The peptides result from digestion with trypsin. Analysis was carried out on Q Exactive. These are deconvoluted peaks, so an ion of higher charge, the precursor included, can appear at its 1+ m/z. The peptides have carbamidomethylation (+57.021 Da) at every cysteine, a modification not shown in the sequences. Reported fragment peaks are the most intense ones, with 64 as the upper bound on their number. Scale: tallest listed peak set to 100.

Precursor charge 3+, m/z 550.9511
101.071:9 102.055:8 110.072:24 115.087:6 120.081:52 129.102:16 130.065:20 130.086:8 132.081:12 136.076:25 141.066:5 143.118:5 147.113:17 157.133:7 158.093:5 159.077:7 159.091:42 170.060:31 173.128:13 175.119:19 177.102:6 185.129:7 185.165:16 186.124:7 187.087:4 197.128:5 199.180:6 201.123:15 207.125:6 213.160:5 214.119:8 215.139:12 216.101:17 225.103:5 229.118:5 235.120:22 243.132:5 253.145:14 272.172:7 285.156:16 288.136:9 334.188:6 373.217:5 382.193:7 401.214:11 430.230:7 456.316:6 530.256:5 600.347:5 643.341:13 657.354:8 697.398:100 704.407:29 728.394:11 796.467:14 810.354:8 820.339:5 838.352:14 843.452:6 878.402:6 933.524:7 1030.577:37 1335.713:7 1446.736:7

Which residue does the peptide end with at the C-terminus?
The residue is arginine (R).

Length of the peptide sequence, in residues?
14 amino acid residues.

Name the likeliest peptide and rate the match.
{"WEGTFPHVPNITPR": 0.99}

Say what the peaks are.
697.40: y6+
120.08: Imm-F
159.09: Imm-W
1030.58: y9+
110.07: Imm-H
235.12: internal PH
175.12: y1+
796.47: y7+
215.14: internal IT
288.14: a2+
102.06: Imm-E
933.52: y8+
272.17: y2+
1335.71: y12+
159.08: internal GT
1446.74: y13-H2O+
334.19: internal PHV
207.13: internal PH-CO
373.22: y3+
600.35: y5+
197.13: internal VP
158.09: y1-NH3+
141.07: internal GT-H2O

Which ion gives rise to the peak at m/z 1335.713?
m/z 1335.713 is assigned as y12+, that is, the last 12 residues (GTFPHVPNITPR), charge 1+.

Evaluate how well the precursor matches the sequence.
m/z (calc) = 550.9511; error = 0.0 ppm.

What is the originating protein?
Plasminogen (plg, F1Q890), residues 134 to 147.

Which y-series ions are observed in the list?
y1, y2, y3, y5, y6, y7, y8, y9 and y12.